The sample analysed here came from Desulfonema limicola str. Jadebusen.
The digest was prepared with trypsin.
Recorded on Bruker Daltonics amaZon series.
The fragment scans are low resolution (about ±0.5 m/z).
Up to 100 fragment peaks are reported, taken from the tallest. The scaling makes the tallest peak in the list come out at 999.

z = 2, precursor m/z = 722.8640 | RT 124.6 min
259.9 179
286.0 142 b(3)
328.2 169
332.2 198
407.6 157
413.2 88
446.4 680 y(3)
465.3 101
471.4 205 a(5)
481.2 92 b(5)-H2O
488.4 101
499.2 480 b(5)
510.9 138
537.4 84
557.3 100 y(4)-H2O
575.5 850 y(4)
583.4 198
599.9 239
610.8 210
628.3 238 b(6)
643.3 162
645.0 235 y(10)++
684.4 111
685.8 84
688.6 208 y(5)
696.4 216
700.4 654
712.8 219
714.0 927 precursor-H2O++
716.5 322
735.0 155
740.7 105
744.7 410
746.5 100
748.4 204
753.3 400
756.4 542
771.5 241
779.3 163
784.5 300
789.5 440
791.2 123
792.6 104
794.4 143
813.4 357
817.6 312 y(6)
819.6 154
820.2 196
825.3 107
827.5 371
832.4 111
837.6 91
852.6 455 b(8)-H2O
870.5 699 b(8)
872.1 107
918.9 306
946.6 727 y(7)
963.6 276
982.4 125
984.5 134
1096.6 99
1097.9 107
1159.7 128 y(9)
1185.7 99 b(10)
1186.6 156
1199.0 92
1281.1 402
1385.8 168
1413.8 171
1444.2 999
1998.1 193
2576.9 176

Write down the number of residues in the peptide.
Its length is 12 residues.

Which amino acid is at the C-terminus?
Lysine [K].

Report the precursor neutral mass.
1443.713 Da [(m/z − 1.00728) × 2].

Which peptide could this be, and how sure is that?
GVENVEEIEWLK (prob. 0.99)

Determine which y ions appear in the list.
y3, y4, y5, y6, y7, y9 and y10.